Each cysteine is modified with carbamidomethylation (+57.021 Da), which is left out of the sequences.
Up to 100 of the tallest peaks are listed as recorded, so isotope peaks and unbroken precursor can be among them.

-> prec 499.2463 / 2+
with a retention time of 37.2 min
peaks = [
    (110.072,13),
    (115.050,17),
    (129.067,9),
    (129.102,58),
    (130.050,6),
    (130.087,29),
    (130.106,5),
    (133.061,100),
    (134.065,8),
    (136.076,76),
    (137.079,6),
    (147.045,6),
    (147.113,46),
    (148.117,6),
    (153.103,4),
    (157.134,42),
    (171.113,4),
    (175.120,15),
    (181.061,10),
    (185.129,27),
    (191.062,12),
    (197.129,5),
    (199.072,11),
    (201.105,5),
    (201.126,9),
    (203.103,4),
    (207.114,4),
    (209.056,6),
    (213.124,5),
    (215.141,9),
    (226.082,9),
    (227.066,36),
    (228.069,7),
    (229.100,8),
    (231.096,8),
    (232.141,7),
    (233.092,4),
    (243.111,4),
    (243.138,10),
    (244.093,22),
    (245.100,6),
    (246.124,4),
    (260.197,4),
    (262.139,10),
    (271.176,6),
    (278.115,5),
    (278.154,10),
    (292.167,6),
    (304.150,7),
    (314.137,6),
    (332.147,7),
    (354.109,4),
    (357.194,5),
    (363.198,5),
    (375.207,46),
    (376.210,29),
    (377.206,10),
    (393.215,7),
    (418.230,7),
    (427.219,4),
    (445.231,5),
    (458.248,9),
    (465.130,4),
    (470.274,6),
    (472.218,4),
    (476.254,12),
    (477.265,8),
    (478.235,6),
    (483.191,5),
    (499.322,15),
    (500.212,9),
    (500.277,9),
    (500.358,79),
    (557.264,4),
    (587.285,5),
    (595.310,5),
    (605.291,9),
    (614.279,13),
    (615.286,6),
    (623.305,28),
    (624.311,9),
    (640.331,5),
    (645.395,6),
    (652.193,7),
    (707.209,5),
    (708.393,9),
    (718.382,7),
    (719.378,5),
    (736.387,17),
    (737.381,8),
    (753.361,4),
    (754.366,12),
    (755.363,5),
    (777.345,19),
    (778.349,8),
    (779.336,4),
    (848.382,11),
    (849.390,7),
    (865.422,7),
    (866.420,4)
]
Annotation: y(1) 133.061, imm. Y 136.076, b(3)-H2O 375.207, b(5) 623.305, y(2)-H2O 244.093, y(1)-H2O 115.050, b(6) 736.387, b(4)-H2O 476.254, b(5) M+1 624.311, a(6) 708.393, b(5)-H2O 605.291, y(1) M+1 134.065, b(7) 865.422, internal TTE 332.147, b(3) 393.215, b(6)-H2O 718.382, imm. Y M+1 137.079, internal TTE-H2O 314.137, b(2) 292.167, internal TTEL 445.231, a(5) 595.310, b(7) M+1 866.420
Best candidate: KYTTELEN, probability 95%
Monoisotopic mass: 996.4764 Da
Error: +1.7 ppm
Bond coverage: 5 of 7
Precursor neutral mass: 996.478 Da
Cleavage: one end was not made by the enzyme

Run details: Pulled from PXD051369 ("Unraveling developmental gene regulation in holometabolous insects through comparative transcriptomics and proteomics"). The sample was taken from Bombyx mori. Cleavage enzyme: trypsin. The mass spectrometer used was Orbitrap Exploris 480, with HCD as the fragmentation method.